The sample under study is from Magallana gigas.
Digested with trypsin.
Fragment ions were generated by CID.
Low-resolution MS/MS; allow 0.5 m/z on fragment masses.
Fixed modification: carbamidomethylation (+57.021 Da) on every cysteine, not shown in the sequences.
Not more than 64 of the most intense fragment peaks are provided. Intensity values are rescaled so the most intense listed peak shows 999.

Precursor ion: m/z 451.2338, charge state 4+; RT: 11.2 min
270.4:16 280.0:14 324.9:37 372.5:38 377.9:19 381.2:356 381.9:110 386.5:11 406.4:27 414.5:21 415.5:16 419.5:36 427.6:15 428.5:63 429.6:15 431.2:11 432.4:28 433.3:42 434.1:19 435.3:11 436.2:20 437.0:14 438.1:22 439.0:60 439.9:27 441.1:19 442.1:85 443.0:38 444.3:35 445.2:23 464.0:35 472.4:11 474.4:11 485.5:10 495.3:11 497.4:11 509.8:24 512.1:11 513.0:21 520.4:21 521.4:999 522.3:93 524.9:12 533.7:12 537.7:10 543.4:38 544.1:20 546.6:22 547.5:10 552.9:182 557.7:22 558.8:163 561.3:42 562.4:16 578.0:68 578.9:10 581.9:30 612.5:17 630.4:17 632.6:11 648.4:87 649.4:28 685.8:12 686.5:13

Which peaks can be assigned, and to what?
y3 +REK = 432.4; y4 +E = 561.3; y5 +S = 648.4; y6²⁺ +L = 381.2; b8²⁺ = 464.0; b9²⁺ +D = 521.4; b10²⁺ +L = 578.0; b14³⁺ = 552.9; y4 iso1 = 562.4; y5 iso1 = 649.4

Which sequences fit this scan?
RRPESQTADLSEREK (high, 99%)

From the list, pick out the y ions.
y3, y4, y5 and y6.

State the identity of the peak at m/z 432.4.
m/z 432.4 corresponds to y3, i.e. the last 3 residues (REK), charge 1+.